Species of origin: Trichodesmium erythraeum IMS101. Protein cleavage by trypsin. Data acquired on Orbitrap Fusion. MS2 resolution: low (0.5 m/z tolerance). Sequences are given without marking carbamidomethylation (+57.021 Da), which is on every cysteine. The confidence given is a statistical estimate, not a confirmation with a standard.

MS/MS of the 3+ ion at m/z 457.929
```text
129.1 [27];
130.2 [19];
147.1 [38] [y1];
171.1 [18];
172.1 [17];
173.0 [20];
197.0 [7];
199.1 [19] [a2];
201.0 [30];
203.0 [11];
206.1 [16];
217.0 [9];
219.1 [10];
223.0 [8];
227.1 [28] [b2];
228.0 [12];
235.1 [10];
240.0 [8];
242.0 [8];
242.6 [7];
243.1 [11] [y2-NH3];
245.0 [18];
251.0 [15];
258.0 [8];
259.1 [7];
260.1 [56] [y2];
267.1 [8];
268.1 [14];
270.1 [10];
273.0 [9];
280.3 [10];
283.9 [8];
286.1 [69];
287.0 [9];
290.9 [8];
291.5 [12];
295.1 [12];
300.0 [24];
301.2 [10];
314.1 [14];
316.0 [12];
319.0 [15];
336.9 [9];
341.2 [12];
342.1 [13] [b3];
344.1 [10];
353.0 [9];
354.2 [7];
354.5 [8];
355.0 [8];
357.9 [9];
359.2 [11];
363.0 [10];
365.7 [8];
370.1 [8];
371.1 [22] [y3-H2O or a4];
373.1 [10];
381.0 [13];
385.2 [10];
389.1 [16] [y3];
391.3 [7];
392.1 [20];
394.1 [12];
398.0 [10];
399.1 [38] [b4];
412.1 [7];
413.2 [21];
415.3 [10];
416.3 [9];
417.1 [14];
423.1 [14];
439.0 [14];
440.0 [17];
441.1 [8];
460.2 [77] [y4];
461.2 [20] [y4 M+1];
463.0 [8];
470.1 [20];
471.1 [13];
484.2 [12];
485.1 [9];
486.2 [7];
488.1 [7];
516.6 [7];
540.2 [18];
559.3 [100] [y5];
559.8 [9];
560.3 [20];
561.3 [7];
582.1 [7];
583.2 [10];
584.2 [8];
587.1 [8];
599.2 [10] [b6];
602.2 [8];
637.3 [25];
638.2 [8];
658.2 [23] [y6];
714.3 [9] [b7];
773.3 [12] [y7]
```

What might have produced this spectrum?
LLDGISDVVAELK
How sure: secure, 99%

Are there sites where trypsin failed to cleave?
It has none.